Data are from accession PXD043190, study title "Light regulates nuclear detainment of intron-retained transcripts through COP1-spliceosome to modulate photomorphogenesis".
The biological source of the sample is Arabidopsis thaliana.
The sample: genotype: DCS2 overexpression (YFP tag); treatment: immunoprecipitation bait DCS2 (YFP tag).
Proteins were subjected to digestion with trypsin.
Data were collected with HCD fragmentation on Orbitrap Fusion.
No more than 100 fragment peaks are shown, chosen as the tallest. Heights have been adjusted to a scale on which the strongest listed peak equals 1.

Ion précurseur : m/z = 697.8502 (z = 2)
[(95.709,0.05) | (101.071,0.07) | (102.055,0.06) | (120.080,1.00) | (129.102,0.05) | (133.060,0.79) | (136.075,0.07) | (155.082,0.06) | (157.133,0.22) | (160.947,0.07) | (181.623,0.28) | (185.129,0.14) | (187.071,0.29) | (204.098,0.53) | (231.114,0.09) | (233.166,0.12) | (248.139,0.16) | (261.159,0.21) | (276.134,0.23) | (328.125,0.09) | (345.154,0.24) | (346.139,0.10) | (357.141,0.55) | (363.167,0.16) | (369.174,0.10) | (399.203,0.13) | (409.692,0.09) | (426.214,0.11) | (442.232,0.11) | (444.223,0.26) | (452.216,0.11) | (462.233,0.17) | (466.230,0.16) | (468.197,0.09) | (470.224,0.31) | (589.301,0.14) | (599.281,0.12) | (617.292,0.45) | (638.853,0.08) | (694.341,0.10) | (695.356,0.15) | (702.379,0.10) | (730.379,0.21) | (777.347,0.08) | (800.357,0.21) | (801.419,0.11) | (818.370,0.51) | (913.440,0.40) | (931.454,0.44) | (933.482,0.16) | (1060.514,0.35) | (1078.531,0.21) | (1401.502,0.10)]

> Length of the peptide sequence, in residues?
Length: 13 residues.

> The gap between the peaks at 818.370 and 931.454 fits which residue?
Gap: 113.084 | Match: leucine or isoleucine (L/I) | Residue mass: 113.084

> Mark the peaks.
* 133.060 = y1 +N
* 204.098 = y2 +A
* 276.134 = b2 +QF
* 363.167 = b3 +S
* 462.233 = b4 +V
* 818.370 = b8
* 931.454 = b9 +L
* 1078.531 = b10 +F
* 187.071 = y2-NH3
* 345.154 = b3-H2O
* 346.139 = b3-NH3
* 444.223 = b4-H2O
* 599.281 = b6-NH3
* 800.357 = b8-H2O
* 913.440 = b9-H2O
* 1060.514 = b10-H2O
* 101.071 = a1
* 248.139 = a2
* 155.082 = int. PG
* 157.133 = int. LA-CO
* 185.129 = int. LA
* 233.166 = int. LF-CO
* 261.159 = int. LF
* 357.141 = int. PGSD
* 470.224 = int. PGSDL
* 617.292 = int. PGSDLF
* 120.080 = F immonium

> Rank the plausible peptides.
QFSVPGSDLFLAN 99%